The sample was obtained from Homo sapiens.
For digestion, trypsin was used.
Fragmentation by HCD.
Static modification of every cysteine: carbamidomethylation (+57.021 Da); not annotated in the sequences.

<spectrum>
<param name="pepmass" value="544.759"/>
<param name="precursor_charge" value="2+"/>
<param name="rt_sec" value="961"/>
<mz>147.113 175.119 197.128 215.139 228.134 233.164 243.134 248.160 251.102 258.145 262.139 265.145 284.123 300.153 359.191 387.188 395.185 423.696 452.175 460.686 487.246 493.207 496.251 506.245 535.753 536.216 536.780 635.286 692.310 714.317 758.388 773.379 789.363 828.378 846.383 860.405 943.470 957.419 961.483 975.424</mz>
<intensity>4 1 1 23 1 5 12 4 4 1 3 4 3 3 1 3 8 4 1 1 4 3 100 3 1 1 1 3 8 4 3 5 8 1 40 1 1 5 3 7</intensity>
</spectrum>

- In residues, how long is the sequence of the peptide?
  10 amino acid residues.

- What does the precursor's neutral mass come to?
  From (m/z − 1.00728) × 2 we get 1087.503 Da.

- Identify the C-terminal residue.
  Lysine, K.

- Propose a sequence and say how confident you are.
  LEGPGEQ(deam)ETK
Confidence: 99%

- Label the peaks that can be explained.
  y1: 147.113
a2: 215.139
b2: 243.134
y2: 248.160
EGP internal: 284.123
b3: 300.153
y3-H2O: 359.191
y7^2+: 395.185
y8^2+: 423.696
y4: 506.245
parent-H2O^2+: 535.753
y5: 635.286
y6: 692.310
y7: 789.363
y8-H2O: 828.378
y8: 846.383
y9-H2O: 957.419
y9: 975.424

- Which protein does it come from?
  Equilibrative nucleoside transporter 1 (SLC29A1, Q99808), residues 240 to 249.